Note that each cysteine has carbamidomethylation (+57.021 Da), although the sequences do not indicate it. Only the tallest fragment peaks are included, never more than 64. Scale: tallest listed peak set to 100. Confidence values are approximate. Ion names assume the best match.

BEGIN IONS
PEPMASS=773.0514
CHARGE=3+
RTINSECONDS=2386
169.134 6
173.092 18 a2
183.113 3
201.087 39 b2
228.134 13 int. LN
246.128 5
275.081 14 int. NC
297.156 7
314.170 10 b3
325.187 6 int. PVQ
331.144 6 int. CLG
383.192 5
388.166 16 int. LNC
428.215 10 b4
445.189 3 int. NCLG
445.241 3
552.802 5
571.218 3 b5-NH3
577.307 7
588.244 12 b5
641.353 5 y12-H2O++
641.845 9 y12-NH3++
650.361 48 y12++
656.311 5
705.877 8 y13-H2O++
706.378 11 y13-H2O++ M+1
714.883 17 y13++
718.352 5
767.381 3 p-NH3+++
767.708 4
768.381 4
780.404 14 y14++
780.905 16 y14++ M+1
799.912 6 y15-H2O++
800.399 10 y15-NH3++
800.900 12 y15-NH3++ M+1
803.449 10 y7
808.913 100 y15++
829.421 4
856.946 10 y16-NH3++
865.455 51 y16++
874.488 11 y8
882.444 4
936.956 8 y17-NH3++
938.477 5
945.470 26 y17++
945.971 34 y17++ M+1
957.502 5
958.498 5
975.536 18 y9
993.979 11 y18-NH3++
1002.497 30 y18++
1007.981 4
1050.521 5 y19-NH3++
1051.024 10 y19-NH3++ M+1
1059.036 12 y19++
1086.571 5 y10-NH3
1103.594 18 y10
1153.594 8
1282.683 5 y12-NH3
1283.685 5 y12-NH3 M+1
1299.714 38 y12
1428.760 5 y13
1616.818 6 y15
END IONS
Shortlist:
- AELNCLGMEPVQTANSRNGKK (prob. 99%)
Mods: only the fixed ones; Monoisotopic mass: 2316.1314 Da; Explained intensity: 88%; Backbone bonds with an ion: 12 of 20; Measured neutral mass: 2316.132 Da; Residues the ladder does not order: A1-E2, P10-V11, N15-K21

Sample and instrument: Derived from Homo sapiens. Sample conditions: strain: U2OS; treatment: untreated; time: 0 h; extract: His10-SUMO-2 conjugate purification (denaturing). Protease for the digest: trypsin. Spectra were acquired by HCD fragmentation.